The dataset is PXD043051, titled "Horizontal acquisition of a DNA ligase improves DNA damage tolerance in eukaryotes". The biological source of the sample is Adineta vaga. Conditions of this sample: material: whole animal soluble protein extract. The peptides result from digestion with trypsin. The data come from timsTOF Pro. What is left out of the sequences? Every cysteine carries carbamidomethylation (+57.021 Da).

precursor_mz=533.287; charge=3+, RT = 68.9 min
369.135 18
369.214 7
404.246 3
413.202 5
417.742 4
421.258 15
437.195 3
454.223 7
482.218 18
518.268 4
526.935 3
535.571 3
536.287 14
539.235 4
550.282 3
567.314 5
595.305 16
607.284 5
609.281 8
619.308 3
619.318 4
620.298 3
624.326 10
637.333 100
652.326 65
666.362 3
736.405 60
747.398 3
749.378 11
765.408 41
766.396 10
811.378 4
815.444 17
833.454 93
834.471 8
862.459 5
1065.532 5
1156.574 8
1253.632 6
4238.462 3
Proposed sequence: ACHLLGIPVTDFVR, confident
Molecular formula: C72H116N20O19S
Explained intensity: 81%
Fragment annotation:
* 421.258 = y3
* 536.287 = y4
* 637.333 = y5
* 736.405 = y6
* 833.454 = y7
* 369.135 = b3
* 482.218 = b4
* 595.305 = b5
* 652.326 = b6
* 765.408 = b7
* 862.459 = b8
* 619.318 = y5-H2O
* 815.444 = y7-H2O
* 747.398 = b7-H2O
* 454.223 = a4
* 834.471 = a8
* 413.202 = internal PVTD